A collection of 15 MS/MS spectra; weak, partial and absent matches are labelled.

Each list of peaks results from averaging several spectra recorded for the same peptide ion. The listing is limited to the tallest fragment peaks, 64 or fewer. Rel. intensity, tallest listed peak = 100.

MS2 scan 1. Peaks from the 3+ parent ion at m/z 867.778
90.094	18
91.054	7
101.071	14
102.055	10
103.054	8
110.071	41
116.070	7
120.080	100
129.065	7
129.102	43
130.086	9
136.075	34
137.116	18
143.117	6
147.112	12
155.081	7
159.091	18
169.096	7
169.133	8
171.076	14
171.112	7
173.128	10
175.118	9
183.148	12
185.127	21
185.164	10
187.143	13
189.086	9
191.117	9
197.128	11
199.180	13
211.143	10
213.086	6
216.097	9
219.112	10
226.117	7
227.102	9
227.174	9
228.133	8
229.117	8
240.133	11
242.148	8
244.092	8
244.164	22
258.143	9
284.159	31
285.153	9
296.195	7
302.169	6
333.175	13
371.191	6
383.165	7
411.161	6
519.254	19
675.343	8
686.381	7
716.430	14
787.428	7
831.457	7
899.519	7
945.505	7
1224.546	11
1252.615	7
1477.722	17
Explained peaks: 101.071 -> imm Q, 110.071 -> imm H, 120.080 -> imm F, 136.075 -> imm Y, 171.076 -> b2-H2O, 185.127 -> y1, 189.086 -> b2, 240.133 -> VTG-H2O internal, 242.148 -> y2, 258.143 -> VTG internal, 284.159 -> b3-H2O, 302.169 -> b3, 411.161 -> TGDH internal, 716.430 -> y6, 831.457 -> y7, 945.505 -> y8, 1252.615 -> y11, 1477.722 -> y13
Candidates, best first:
- STLLSLVTGDHPQGYSNDLTLFGR[+10.0083] (prob. 0.90)
Chemical formula: C108[13C]6H179N27[15N]4O38
Calculated mass: 2600.3110 Da
Protein's organism: Escherichia coli

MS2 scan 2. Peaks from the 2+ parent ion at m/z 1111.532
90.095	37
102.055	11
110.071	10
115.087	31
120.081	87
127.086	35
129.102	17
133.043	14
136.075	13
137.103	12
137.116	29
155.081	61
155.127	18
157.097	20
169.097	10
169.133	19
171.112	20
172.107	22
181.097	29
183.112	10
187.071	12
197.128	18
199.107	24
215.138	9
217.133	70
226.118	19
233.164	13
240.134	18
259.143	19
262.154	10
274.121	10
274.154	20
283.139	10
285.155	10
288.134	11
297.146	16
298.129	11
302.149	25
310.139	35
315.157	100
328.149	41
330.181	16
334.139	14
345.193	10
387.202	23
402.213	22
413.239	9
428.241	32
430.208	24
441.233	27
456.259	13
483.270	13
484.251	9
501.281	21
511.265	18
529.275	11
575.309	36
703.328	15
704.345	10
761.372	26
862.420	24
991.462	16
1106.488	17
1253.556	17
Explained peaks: 102.055 -> imm E, 120.081 -> imm F, 129.102 -> a2, 133.043 -> imm C(cam), 137.116 -> y1-H2O, 155.127 -> y1, 157.097 -> b2, 226.118 -> AGP internal, 283.139 -> GAGP internal, 285.155 -> b4, 297.146 -> y2-H2O, 298.129 -> y2-NH3, 302.149 -> GPF internal, 310.139 -> PTE-H2O internal, 315.157 -> y2, 328.149 -> PTE internal, 334.139 -> GEF internal, 428.241 -> y3, 441.233 -> PTEL internal, 501.281 -> a6, 511.265 -> b6-H2O, 529.275 -> b6, 575.309 -> y4, 703.328 -> PTELFD internal, 704.345 -> y5, 761.372 -> y6, 862.420 -> y7, 991.462 -> y8, 1106.488 -> y9, 1253.556 -> y10
Candidates, best first:
- VGAGPFPTELFDETGEFLC[+57.0215]K[+8.0142] (prob. 0.99)
Chemical formula: C95[13C]6H148N20[15N]2O32S
Calculated mass: 2221.0493 Da
Protein's organism: Escherichia coli

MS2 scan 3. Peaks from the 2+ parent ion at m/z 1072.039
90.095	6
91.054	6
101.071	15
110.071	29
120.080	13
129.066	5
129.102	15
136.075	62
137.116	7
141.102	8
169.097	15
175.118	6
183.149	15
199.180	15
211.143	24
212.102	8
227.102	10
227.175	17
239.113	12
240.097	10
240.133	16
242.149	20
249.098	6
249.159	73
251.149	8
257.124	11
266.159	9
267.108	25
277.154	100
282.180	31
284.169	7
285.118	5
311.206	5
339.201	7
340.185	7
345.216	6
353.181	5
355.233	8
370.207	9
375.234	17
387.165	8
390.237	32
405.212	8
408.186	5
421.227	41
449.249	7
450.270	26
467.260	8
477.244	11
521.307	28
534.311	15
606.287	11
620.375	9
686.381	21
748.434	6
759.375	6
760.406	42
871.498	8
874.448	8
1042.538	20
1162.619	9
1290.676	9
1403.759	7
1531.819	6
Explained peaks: 101.071 -> imm Q, 110.071 -> imm H, 120.080 -> imm F, 136.075 -> imm Y, 249.159 -> a2, 277.154 -> b2, 340.185 -> PEI internal, 355.233 -> LLQ internal, 390.237 -> b3, 477.244 -> PEIH internal, 606.287 -> PEIHE internal, 760.406 -> b6
Candidates, best first:
- YLLLQQ[+0.9840]FSNPANPEIHEK[+0.9840] (prob. 0.25)
- YLLLQ[+0.9840]QFSNPANPEIHEK[+0.9840] (prob. 0.20)
- YLLLQQFSNPAN[+0.9840]PEIHEK[+0.9840] (prob. 0.05)
- YLLLQQFSN[+0.9840]PANPEIHEK[+0.9840] (prob. 0.05)
The site of the modification is ambiguous.

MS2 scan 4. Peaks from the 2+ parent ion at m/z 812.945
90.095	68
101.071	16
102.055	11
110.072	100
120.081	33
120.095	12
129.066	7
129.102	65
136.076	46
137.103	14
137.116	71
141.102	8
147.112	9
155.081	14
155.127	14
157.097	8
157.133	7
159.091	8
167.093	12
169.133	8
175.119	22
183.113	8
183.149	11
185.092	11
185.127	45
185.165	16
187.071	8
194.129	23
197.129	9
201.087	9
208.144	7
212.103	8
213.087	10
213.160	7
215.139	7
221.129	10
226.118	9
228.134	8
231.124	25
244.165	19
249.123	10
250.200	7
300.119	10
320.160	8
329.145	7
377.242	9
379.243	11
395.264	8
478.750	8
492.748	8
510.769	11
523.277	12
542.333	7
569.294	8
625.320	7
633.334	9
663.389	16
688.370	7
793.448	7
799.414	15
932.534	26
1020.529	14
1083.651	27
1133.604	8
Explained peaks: 110.072 -> imm H, 120.081 -> imm F, 157.097 -> a2, 185.092 -> b2, 185.127 -> y1, 300.119 -> b3, 395.264 -> y3, 492.748 -> b9++, 542.333 -> y4, 663.389 -> y11++, 932.534 -> y8
Candidates, best first:
- PSDLNR[+10.0083]PGHVFPLR[+10.0083] (prob. 0.99)
Chemical formula: C60[13C]12H113N15[15N]8O19
Calculated mass: 1623.8748 Da
Protein's organism: Escherichia coli

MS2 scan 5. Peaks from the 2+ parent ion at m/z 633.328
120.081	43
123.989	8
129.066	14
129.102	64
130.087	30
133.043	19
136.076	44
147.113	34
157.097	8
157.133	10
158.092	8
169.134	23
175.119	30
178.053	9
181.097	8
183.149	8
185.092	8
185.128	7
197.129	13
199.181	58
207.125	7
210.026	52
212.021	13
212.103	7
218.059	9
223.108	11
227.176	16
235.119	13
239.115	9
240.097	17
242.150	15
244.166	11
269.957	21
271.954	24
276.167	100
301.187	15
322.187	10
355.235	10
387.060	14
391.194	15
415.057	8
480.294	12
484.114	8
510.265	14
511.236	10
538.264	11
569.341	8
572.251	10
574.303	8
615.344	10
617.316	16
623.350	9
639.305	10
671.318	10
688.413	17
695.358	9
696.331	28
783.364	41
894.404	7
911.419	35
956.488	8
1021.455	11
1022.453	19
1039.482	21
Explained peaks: 120.081 -> imm F, 158.092 -> y1-NH3, 175.119 -> y1, 199.181 -> a2, 227.176 -> b2, 242.150 -> LQ internal, 276.167 -> y2, 355.235 -> b3, 391.194 -> y3, 511.236 -> y9-H2O++, 538.264 -> y4, 639.305 -> y5, 696.331 -> y6, 783.364 -> y7, 894.404 -> y8-NH3, 911.419 -> y8, 1022.453 -> y9-NH3, 1039.482 -> y9
Candidates, best first:
- LLQQSGTFDS[+14.0157]R (prob. 0.99)
Chemical formula: C54H88N16O19
Calculated mass: 1264.6412 Da
Protein's organism: Escherichia coli

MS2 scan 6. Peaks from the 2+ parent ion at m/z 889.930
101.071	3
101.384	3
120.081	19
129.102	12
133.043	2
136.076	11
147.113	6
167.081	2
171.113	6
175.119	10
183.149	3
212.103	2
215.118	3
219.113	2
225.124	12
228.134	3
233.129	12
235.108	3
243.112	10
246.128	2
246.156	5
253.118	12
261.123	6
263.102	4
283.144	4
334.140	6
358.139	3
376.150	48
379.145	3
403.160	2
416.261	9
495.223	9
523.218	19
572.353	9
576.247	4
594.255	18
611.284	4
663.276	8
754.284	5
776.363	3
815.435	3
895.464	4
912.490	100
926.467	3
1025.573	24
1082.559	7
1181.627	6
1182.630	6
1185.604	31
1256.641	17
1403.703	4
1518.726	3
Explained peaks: 120.081 -> imm F, 133.043 -> imm C(cam), 171.113 -> GL internal, 175.119 -> y1, 212.103 -> PN internal, 219.113 -> FA internal, 233.129 -> a2, 235.108 -> FD-CO internal, 243.112 -> b2-H2O, 246.156 -> y2, 261.123 -> b2, 263.102 -> FD internal, 334.140 -> DFA internal, 358.139 -> b3-H2O, 376.150 -> b3, 379.145 -> FAC[+57.0215] internal, 416.261 -> y4, 495.223 -> a4, 523.218 -> b4, 572.353 -> y6, 576.247 -> b5-H2O, 594.255 -> b5, 754.284 -> b6, 815.435 -> y8, 895.464 -> y9-NH3, 912.490 -> y9, 1025.573 -> y10, 1185.604 -> y11, 1256.641 -> y12, 1403.703 -> y13, 1518.726 -> y14
Candidates, best first:
- [+42.0106]-AFDFAC[+57.0215]LPNEGVGLAR (prob. 0.99)
Chemical formula: C79H119N21O24S
Calculated mass: 1777.8458 Da
Protein's organism: Escherichia coli

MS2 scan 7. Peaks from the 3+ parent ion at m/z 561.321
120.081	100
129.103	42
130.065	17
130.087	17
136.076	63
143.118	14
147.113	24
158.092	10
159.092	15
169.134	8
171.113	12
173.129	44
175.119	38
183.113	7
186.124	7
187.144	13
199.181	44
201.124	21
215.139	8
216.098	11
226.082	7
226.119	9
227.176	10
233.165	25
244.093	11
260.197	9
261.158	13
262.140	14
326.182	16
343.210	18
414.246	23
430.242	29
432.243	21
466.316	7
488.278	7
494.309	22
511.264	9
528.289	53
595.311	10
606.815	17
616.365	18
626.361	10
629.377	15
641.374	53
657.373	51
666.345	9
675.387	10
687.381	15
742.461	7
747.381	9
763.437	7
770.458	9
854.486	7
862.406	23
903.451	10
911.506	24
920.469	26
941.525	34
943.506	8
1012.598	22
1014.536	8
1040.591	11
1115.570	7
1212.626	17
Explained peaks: 136.076 -> imm Y, 158.092 -> y1-NH3, 175.119 -> y1, 326.182 -> y3-NH3, 343.210 -> y3, 414.246 -> y4, 466.316 -> b4, 511.264 -> y5-NH3, 528.289 -> y5, 641.374 -> y6, 854.486 -> y9, 911.506 -> y10
Candidates, best first:
- RPVLY[+28.9902]LGGGVINAPAR (prob. 0.99)
Chemical formula: C75H124N24O20
Calculated mass: 1680.9424 Da
Protein's organism: Escherichia coli

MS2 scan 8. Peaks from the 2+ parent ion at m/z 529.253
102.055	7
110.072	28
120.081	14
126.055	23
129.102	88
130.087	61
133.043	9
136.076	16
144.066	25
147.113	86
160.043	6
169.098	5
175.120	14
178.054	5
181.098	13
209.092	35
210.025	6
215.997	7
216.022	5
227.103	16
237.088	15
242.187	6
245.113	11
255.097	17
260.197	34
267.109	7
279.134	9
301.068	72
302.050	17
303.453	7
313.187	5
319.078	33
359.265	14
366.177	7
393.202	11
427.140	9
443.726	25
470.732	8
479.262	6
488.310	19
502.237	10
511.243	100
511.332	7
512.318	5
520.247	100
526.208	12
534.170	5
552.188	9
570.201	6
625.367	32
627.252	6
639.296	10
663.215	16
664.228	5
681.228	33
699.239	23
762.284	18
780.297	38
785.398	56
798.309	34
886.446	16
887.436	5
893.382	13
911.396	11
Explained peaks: 102.055 -> imm E, 110.072 -> imm H, 129.102 -> y1-H2O, 130.087 -> y1-NH3, 133.043 -> imm C(cam), 144.066 -> a1, 147.113 -> y1, 242.187 -> y2-H2O, 245.113 -> a2, 255.097 -> b2-H2O, 260.197 -> y2, 267.109 -> HE internal, 313.187 -> y5++, 359.265 -> y3, 366.177 -> HEV internal, 393.202 -> y6++, 427.140 -> C[+57.0215]HE internal, 443.726 -> y7++, 479.262 -> HEVL internal, 488.310 -> y4, 520.247 -> p-H2O++, 526.208 -> C[+57.0215]HEV internal, 552.188 -> b4-H2O, 570.201 -> b4, 625.367 -> y5, 681.228 -> b5-H2O, 699.239 -> b5, 780.297 -> b6-H2O, 785.398 -> y6, 798.309 -> b6, 886.446 -> y7, 887.436 -> y7 isotope, 893.382 -> b7-H2O, 911.396 -> b7
Candidates, best first:
- [+42.0106]-ETC[+57.0215]HEVLK (prob. 0.99)
Chemical formula: C44H72N12O16S
Calculated mass: 1056.4910 Da
Protein's organism: Escherichia coli

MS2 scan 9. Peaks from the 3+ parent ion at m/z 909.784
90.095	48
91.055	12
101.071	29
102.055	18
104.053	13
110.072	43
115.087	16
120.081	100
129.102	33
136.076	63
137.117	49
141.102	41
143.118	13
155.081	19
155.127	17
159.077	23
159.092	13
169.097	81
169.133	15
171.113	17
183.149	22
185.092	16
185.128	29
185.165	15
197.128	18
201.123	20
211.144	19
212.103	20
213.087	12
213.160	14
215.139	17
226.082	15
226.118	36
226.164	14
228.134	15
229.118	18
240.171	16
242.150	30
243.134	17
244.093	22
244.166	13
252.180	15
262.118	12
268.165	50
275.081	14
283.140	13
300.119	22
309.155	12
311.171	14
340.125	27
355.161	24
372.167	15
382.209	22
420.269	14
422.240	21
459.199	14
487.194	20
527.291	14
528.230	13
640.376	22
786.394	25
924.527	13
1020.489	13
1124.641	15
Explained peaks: 102.055 -> a1, 120.081 -> imm F, 137.117 -> y1-H2O, 155.127 -> y1, 226.082 -> b2-H2O, 226.164 -> y2, 244.093 -> b2, 268.165 -> PAV internal, 340.125 -> b3-H2O, 382.209 -> PAVN internal, 487.194 -> b4-H2O, 527.291 -> y5, 640.376 -> y6, 924.527 -> y9, 1124.641 -> y11
Candidates, best first:
- ENNFALPAVNC[+58.0055]VGTDSINAVLETAAK[+8.0142] (prob. 0.90)
Chemical formula: C110[13C]6H187N29[15N]2O42S
Calculated mass: 2726.3313 Da
Protein's organism: Escherichia coli

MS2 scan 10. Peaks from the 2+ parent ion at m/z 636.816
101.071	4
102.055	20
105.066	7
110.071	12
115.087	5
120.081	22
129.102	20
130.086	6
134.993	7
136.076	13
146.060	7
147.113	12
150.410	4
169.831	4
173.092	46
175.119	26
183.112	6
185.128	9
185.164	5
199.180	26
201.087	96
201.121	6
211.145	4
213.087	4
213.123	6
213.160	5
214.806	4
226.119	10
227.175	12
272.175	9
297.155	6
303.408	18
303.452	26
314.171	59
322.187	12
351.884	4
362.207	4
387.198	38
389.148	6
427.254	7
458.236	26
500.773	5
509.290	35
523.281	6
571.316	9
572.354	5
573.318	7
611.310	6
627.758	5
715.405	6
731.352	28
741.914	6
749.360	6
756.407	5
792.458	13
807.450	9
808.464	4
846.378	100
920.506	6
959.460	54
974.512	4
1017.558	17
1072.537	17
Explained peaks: 102.055 -> a1, 173.092 -> a2, 175.119 -> y1, 185.128 -> AL internal, 199.180 -> LI-CO internal, 201.087 -> b2, 213.087 -> PD internal, 227.175 -> LI internal, 314.171 -> b3, 387.198 -> y3, 389.148 -> IDC[+57.0215] internal, 427.254 -> b4, 458.236 -> y4, 571.316 -> y5, 731.352 -> y6, 846.378 -> y7, 959.460 -> y8, 1072.537 -> y9
Candidates, best first:
- [+58.0055]-AALIDC[+57.0215]LAPDR (prob. 0.99)
Chemical formula: C53H89N15O19S
Calculated mass: 1271.6180 Da
Protein's organism: Escherichia coli

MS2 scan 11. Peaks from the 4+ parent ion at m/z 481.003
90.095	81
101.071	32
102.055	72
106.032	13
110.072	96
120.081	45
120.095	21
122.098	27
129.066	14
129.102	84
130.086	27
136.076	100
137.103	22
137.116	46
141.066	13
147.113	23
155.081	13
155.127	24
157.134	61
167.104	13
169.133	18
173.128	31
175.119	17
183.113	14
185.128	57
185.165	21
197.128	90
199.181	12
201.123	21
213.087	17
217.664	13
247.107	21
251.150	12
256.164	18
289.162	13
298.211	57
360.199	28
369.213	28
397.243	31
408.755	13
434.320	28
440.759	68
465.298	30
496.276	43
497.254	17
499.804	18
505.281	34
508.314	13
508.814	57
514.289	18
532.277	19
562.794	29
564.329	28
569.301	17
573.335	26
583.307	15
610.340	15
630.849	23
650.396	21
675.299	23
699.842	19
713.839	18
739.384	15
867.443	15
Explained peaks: 101.071 -> imm Q, 102.055 -> imm E, 110.072 -> imm H, 175.119 -> y1, 289.162 -> y3, 360.199 -> y4, 610.340 -> y6, 739.384 -> y7, 867.443 -> y8
Candidates, best first:
- PTVQANEVSKQELHAGGR (prob. 0.90)
Chemical formula: C80H133N27O28
Calculated mass: 1919.9813 Da
Protein's organism: Escherichia coli

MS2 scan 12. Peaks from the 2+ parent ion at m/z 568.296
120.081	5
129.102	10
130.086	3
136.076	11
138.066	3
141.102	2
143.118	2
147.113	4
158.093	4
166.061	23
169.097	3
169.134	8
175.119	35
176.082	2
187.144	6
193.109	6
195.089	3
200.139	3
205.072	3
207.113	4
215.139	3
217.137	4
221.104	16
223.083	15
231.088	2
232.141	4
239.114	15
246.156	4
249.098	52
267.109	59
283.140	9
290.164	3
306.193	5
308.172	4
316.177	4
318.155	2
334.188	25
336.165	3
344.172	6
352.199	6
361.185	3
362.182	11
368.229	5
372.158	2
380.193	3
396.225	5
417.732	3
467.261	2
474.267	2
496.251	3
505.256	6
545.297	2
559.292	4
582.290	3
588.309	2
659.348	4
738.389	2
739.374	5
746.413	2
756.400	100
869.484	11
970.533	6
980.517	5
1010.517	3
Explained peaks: 138.066 -> a1, 141.102 -> PA-CO internal, 158.093 -> y1-NH3, 166.061 -> b1, 169.097 -> PA internal, 175.119 -> y1, 187.144 -> TI-CO internal, 215.139 -> TI internal, 239.114 -> a2, 249.098 -> b2-H2O, 267.109 -> b2, 283.140 -> PAN internal, 352.199 -> a3, 361.185 -> y3, 362.182 -> b3-H2O, 380.193 -> b3, 396.225 -> IPAN internal, 467.261 -> PANIA internal, 474.267 -> y4, 559.292 -> p-H2O++, 582.290 -> PANIAD internal, 588.309 -> y5, 659.348 -> y6, 738.389 -> y7-H2O, 739.374 -> y7-NH3, 756.400 -> y7, 869.484 -> y8, 970.533 -> y9
Candidates, best first:
- [+27.9949]-HTIPANIADR (prob. 0.98)
Chemical formula: C48H78N16O16
Calculated mass: 1134.5782 Da
Protein's organism: Escherichia coli

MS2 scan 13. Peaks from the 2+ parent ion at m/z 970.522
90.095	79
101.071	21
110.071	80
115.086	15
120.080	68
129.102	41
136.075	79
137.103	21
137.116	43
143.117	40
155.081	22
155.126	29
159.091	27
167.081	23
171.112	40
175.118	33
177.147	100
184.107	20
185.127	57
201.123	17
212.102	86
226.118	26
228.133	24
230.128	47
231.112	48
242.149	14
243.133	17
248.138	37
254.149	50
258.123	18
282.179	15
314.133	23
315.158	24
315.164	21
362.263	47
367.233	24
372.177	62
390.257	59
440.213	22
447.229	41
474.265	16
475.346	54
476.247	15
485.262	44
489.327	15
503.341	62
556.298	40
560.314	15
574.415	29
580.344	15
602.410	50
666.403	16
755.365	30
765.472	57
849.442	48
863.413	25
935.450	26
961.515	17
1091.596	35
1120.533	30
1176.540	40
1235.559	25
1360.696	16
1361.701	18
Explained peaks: 110.071 -> imm H, 159.091 -> imm W, 185.127 -> y1, 580.344 -> b6, 849.442 -> b9, 961.515 -> p-H2O++, 1091.596 -> y9, 1360.696 -> y12, 1361.701 -> y12 isotope
Candidates, best first:
- GGVSLR[+10.0083]PGDGVIHSWLNR[+10.0083] (prob. 0.60)

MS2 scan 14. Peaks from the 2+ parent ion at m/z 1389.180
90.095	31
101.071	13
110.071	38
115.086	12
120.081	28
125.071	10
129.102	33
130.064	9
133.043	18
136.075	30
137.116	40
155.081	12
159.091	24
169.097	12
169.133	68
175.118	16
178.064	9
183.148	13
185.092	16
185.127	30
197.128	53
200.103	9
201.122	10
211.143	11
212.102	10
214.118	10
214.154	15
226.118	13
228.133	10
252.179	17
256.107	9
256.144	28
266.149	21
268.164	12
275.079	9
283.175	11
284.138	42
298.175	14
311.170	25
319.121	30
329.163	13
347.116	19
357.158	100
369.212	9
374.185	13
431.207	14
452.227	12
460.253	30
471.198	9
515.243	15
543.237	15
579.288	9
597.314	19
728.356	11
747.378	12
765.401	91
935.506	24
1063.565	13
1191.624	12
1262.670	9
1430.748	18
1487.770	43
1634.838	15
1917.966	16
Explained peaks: 101.071 -> imm Q, 110.071 -> imm H, 120.081 -> imm F, 133.043 -> imm C(cam), 159.091 -> imm W, 214.118 -> b3, 283.175 -> a4, 311.170 -> b4
Candidates, best first:
- GGVPVC[+57.0215]WPWFGPAAQQGLPAH[+57.0215]GFAR[+57.0215] (prob. 0.60)

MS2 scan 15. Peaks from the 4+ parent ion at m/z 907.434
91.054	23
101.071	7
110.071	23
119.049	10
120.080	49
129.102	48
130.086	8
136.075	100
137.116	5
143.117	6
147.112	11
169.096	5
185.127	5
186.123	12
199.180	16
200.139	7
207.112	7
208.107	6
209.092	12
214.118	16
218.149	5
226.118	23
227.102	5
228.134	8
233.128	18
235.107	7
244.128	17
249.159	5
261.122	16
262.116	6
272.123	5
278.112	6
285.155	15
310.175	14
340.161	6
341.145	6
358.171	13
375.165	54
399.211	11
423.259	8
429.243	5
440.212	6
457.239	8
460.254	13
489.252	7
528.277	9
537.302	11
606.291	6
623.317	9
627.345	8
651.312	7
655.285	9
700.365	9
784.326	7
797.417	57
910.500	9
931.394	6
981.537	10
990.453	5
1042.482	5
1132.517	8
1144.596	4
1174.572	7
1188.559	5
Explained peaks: 101.071 -> imm Q, 110.071 -> imm H, 120.080 -> imm F, 129.102 -> y1-H2O, 130.086 -> y1-NH3, 136.075 -> imm Y, 147.112 -> y1, 185.127 -> AL internal, 186.123 -> NV-CO internal, 200.139 -> NL-CO internal, 207.112 -> YA-CO internal, 214.118 -> NV internal, 226.118 -> b2-H2O, 227.102 -> b2-NH3, 228.134 -> NL internal, 233.128 -> PY-CO internal, 235.107 -> YA internal, 244.128 -> b2, 261.122 -> PY internal, 278.112 -> YN internal, 285.155 -> NVA internal, 310.175 -> y2, 340.161 -> b3-H2O, 341.145 -> b3-NH3, 358.171 -> b3, 375.165 -> PYN internal, 399.211 -> y6++, 423.259 -> y3, 429.243 -> a4, 440.212 -> b4-NH3, 457.239 -> b4, 528.277 -> b5, 537.302 -> y4, 627.345 -> b6, 651.312 -> PYNLY internal, 700.365 -> y5, 797.417 -> y6, 910.500 -> y7, 981.537 -> y8, 1144.596 -> y9
Candidates, best first:
- DKNVAVFDTAFHQTM[+15.9949]PEESY[+43.0058]LYALPYNLYK (prob. 0.95)
Chemical formula: C167H240N38O51S
Calculated mass: 3625.7075 Da
Protein's organism: Escherichia coli

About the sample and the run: The sample derives from Escherichia coli. Which fragmentation method? HCD.